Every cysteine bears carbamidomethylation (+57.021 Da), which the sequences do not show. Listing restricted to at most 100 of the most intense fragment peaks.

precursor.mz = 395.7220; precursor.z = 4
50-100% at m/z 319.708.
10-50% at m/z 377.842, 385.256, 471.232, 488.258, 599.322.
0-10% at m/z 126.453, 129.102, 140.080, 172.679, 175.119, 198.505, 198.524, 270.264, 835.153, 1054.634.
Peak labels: 175.119 y1 | 319.708 y5++ | 385.256 y3 | 471.232 b5 | 599.322 b6
Likeliest peptide: RGEAGKEVDPRPIR, probable
Calculated mass: 1578.8590 Da; Precursor error: -0.1 ppm; Share of listed intensity explained: 61%; Bond coverage: 5 of 13; From protein: Letm1 RBD domain-containing protein (SMACR_03717, A0A8S9A024); Residues: 309-322; Residues whose order the peaks leave open: R1-G5, E7-D9, P10-R11, P12-I13

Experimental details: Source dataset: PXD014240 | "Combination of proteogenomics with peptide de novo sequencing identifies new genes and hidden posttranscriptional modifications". The sample material stems from Sordaria macrospora. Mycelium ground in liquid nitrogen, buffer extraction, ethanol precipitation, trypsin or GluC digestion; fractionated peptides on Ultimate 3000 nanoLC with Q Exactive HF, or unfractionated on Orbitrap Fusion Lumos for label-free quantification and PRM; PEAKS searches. The sample: strain: R19027 (wild type); genotype: wild type; genome: PRJNA391581; material: mycelium; time: 7 days; medium: BMM liquid medium; method: trypsin digestion, pH 8. Proteolysis was carried out with trypsin.